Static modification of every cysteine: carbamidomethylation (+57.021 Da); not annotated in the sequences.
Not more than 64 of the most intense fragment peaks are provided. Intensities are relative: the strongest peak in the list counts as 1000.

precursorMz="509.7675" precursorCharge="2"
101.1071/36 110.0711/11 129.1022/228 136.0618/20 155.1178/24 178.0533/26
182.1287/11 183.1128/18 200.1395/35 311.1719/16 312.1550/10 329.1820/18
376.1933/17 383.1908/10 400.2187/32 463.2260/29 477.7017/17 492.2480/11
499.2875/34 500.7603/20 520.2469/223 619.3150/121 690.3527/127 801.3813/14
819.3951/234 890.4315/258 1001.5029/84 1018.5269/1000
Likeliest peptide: KAEAVGSGSGR (0.99)
Modifications: none | Calculated monoisotopic mass: 1017.5203 Da | Error: +0.1 ppm | Matched intensity: 84% | Bond coverage: 7 of 10 | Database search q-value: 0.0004 | Neutral mass: 1017.520 Da | Order not fixed by the main ion series: G8-R11
Peak identities: {"p": 1018.5269, "y10": 890.4315, "y9": 819.3951, "y6": 520.2469, "y8": 690.3527, "y7": 619.3150, "a1": 101.1071, "b2": 200.1395, "b5": 499.2875, "b4": 400.2187, "y5": 463.2260, "p-H2O^2": 500.7603, "b2-NH3": 183.1128, "b3": 329.1820, "y4": 376.1933, "b3-H2O": 311.1719, "y9-H2O": 801.3813, "b2-H2O": 182.1287, "b3-NH3": 312.1550, "b4-NH3": 383.1908}

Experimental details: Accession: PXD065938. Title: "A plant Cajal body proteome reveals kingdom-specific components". The sample analysed here came from Nicotiana benthamiana. Experimental condition: material: leaf nuclear fractions and isolated Cajal bodies; extract: fluorescence-activated sorted nuclei and particles, crosslink reversed; method: label-free, Orbitrap Exploris 480, top20 HCD; pooled peak list. Peptides were generated by digestion with trypsin. Fragments with a clear isotope pattern were recalculated as singly charged ions.